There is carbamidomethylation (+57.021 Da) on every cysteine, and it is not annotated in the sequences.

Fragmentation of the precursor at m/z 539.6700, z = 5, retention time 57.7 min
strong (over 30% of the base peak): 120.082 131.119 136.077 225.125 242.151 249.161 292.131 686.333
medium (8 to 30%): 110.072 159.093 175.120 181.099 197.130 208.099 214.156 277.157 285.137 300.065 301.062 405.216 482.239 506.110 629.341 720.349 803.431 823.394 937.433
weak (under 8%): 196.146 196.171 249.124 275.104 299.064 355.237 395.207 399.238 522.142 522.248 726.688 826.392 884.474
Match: LQLYQLFHYLN(deam)HWNHFGSGYR
Match confidence: 0.60
Also possible: LQLYQ(deam)LFHYLNHWNHFGSGYR, 0.15; LQLYQLFHYLNHWNHFGSGYR with an M+1 precursor, 0.10
Source protein: Ketosamine-3-kinase (FN3KRP, Q9HA64); Organism: Homo sapiens; Observed mass: 2693.314 Da
Ions assigned, taking the likeliest candidate: y1+ 175.120; y3+ 395.207; y4+ 482.239; y6+ 686.333; y7+ 823.394; y8+ 937.433; b2+ 242.151; b3+ 355.237; b2-NH3+ 225.125; a2+ 214.156; int. LY-CO 249.161; int. LY 277.157; int. FH 285.137; int. YQ 292.131; int. QLY 405.216; immonium H 110.072; immonium F 120.082; immonium Y 136.077; immonium W 159.093

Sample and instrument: Sample source (organism): Homo sapiens. The digestion used trypsin. For these spectra the fragmentation method was HCD.